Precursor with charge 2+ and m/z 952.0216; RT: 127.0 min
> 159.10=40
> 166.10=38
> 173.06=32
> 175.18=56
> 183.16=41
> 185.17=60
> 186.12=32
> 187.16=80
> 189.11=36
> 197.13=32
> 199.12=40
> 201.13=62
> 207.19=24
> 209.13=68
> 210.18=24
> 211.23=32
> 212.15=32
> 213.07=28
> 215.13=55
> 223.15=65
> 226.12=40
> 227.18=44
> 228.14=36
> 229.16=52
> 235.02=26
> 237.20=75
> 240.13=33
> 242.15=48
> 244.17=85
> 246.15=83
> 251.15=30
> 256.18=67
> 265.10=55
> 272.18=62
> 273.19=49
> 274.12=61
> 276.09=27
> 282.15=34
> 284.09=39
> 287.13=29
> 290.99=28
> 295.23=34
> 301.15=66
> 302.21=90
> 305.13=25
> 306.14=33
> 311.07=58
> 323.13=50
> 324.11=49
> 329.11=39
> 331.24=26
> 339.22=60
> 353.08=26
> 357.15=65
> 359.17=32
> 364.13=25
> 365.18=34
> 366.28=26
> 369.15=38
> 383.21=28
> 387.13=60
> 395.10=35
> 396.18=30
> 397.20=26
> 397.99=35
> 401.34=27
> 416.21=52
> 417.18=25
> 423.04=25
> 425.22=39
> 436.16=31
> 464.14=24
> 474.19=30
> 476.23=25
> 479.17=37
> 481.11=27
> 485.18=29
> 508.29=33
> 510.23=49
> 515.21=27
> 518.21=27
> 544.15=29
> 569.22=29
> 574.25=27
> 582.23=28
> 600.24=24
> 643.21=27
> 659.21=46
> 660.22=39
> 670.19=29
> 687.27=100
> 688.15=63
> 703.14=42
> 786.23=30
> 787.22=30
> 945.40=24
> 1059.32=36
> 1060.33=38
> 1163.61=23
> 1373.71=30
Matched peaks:
175.18	y1
518.21	y4
1163.61	y9
582.23	y9++
1373.71	y11
189.11	b2
302.21	b3
401.34	b4
256.18	y2-H2O
383.21	b4-H2O
274.12	y2 or a3
Match: MGLVEPLKELFKDEVR
Confidence in the match: strong, 90%
Not ruled out: none close
PTMs: none | Molecular formula: C86H143N21O25S | Explained intensity: 12% | Bonds covered: 7 of 15 | Protein: GMP synthase [glutamine-hydrolyzing] (guaA, P64295) | Protein's organism: Escherichia coli | Residues the ladder does not order: M1-G2, P6-L7, K8-K12, D13-V15

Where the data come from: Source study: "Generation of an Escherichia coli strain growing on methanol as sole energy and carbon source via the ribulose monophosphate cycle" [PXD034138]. Species of origin: Escherichia coli. Sample conditions: material: cells. Protease: trypsin. Run on Orbitrap Fusion Lumos. Expect fragment mass errors of up to 0.5 m/z.